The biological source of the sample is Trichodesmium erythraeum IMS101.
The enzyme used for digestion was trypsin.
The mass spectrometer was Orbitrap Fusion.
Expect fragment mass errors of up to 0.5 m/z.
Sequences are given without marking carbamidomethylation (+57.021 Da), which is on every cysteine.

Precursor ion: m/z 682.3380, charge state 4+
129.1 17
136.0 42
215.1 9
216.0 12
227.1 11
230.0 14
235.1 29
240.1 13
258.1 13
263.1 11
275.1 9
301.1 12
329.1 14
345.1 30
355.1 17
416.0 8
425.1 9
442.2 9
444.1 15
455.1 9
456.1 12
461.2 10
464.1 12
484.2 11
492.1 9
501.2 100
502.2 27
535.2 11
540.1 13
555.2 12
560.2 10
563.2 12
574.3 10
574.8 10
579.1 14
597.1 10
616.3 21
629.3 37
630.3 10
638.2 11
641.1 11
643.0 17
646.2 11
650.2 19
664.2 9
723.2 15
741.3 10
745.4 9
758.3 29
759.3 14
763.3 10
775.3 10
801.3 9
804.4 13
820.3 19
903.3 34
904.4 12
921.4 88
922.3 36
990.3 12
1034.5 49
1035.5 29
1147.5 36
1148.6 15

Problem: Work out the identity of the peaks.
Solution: {"129.1": "y1-H2O", "136.0": "imm Y", "235.1": "a2", "258.1": "y2-NH3", "263.1": "b2", "275.1": "y2", "461.2": "b8(2+) or y7(2+)", "484.2": "y4-NH3", "501.2": "y4", "502.2": "y4 isotope", "535.2": "a4", "563.2": "b4", "629.3": "y5", "630.3": "y5 isotope", "650.2": "b5", "741.3": "y6-NH3 or b13(2+)", "758.3": "y6", "759.3": "y6 isotope", "763.3": "b6", "820.3": "b7", "921.4": "y7 or b8", "990.3": "b9-H2O", "1034.5": "y8", "1035.5": "y8 isotope", "1147.5": "y9", "1148.6": "y9 isotope"}

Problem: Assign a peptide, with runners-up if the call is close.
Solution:
#1 VYYHSLGTSQDNDVLIYEKPEQK - 99%

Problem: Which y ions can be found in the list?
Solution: y2, y4, y5, y6, y8 and y9.